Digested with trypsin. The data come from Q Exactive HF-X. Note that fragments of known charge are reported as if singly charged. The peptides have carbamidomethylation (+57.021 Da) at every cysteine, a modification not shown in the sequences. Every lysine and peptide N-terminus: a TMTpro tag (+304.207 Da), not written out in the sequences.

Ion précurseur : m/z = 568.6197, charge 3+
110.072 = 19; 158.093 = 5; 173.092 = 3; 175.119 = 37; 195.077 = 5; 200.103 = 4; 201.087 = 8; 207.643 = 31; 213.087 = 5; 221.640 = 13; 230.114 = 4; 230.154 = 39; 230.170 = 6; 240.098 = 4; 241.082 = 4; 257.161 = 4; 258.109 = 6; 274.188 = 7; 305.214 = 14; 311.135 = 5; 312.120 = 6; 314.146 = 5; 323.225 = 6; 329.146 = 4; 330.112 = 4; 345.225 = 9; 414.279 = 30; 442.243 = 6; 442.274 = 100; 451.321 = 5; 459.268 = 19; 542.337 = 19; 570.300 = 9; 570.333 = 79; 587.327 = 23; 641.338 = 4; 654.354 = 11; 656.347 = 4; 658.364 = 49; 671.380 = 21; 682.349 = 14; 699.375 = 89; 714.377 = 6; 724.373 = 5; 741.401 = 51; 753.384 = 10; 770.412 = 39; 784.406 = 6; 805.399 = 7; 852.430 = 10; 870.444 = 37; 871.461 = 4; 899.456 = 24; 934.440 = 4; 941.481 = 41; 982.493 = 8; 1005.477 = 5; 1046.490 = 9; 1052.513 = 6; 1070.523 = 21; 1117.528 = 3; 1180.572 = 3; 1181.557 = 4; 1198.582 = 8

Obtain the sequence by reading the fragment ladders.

Precursor m/z 568.6197 at 3+ works out to 1702.837 Da neutral mass.

The y ladder begins at 19.018 (water plus a proton) and is read from the C-terminus:
y1 175.119: +156.101 = R
y2 274.188: +99.069 = V
y3 345.225: +71.037 = A
y4 459.268: +114.043 = N
y5 587.327: +128.059 = Q
y6 658.364: +71.037 = A
y7 805.399: +147.035 = M(+15.99)
y8 934.440: +129.041 = E
y9 1005.477: +71.037 = A
The last y ion falls 698.37 short of MH+, which corresponds to a gap (residues unknown)

b series, read from the N-terminus, beginning at a proton (1.007):
b1 442.274: +441.267 = H with the terminal +304.21
b2 570.333: +128.059 = Q
b3 699.375: +129.042 = E
b4 770.412: +71.037 = A
b5 899.456: +129.044 = E
b6 1046.490: +147.034 = M(+15.99)
b7 1117.528: +71.038 = A

The spectrum matches HQEAEM[+15.9949]AQNAVR, whose calculated mass is 1702.838 Da.

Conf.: 99%
Peaks accounted for: 442.27 b(1), 699.38 b(3), 570.33 b(2), 741.40 y(7)-CH4SO, 658.36 y(6), 941.48 y(9)-CH4SO, 770.41 b(4), 870.44 y(8)-CH4SO, 175.12 y(1), 414.28 a(1), 899.46 b(5), 587.33 y(5), 671.38 a(3), 1070.52 y(10)-CH4SO, 459.27 y(4), 542.34 a(2), 110.07 imm. H, 682.35 b(3)-NH3, 305.21 cleaved tag, 221.64 b(1)(2+), 753.38 b(4)-NH3, 852.43 prec(2+), 345.23 y(3), 570.30 y(5)-NH3, 1046.49 b(6), 1198.58 y(11)-CH4SO, 201.09 internal-EA, 982.49 b(6)-CH4SO, 805.40 y(7), 274.19 y(2), 258.11 internal-QE, 442.24 y(4)-NH3, 158.09 y(1)-NH3, 311.14 internal-QEA-H2O, 314.15 internal-AQN, 1005.48 y(9), 329.15 internal-QEA, 230.11 internal-QE-CO, 200.10 internal-AQ, 240.10 internal-QE-H2O, 641.34 y(6)-NH3, 257.16 y(2)-NH3, 934.44 y(8), 871.46 a(5), 173.09 internal-EA-CO, 1117.53 b(7)